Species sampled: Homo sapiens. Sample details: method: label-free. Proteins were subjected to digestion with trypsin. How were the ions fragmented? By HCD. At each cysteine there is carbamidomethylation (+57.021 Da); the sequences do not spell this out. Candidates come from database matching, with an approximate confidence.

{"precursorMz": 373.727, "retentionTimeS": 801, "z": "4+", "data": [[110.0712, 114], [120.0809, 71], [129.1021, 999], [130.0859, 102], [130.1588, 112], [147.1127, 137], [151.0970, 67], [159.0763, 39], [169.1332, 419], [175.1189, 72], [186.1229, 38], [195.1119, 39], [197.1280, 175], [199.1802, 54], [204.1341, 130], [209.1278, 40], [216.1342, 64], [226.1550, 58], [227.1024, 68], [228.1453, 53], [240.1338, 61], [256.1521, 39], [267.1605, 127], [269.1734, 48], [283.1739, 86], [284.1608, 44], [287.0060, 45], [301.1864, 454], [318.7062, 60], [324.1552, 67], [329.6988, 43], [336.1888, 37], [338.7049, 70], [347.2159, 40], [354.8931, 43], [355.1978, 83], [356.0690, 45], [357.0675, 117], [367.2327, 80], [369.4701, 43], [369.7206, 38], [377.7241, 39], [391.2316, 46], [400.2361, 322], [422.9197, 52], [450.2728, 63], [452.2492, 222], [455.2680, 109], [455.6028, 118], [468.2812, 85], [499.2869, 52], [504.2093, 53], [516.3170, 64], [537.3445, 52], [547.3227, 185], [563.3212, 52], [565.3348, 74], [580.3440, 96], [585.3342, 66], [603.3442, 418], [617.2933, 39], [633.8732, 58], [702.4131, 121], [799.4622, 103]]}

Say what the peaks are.
| m/z | ion |
|---|---|
| 129.1021 | y1-H2O |
| 130.0859 | y1-NH3 |
| 147.1127 | y1 |
| 151.0970 | y3++ |
| 169.1332 | int PV-CO |
| 186.1229 | y2-H2O |
| 195.1119 | int PP |
| 197.1280 | int PV |
| 204.1341 | y2 |
| 209.1278 | b2-NH3 |
| 216.1342 | int SK |
| 226.1550 | b2 |
| 227.1024 | int PE |
| 267.1605 | y8+++ |
| 283.1739 | y3-H2O |
| 284.1608 | y3-NH3 |
| 301.1864 | y3 |
| 324.1552 | int PPE |
| 338.7049 | b6-NH3++ |
| 347.2159 | b6++ |
| 355.1978 | int PEK |
| 369.4701 | prec-NH3++++ |
| 369.7206 | prec-NH3++++ isotope |
| 391.2316 | y8-H2O++ |
| 400.2361 | y8++ |
| 422.9197 | y12+++ |
| 452.2492 | b4 |
| 455.2680 | y13+++ |
| 455.6028 | y13+++ isotope |
| 468.2812 | int PEKL |
| 499.2869 | y5-NH3 |
| 516.3170 | y5 |
| 563.3212 | b5-NH3 |
| 565.3348 | int PPEKL |
| 580.3440 | b5 |
| 585.3342 | y6-H2O |
| 603.3442 | y6 |
| 633.8732 | y12++ |
| 702.4131 | y7 |
| 799.4622 | y8 |

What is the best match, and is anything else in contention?
  KPPEKLPVSSKPGK | near certain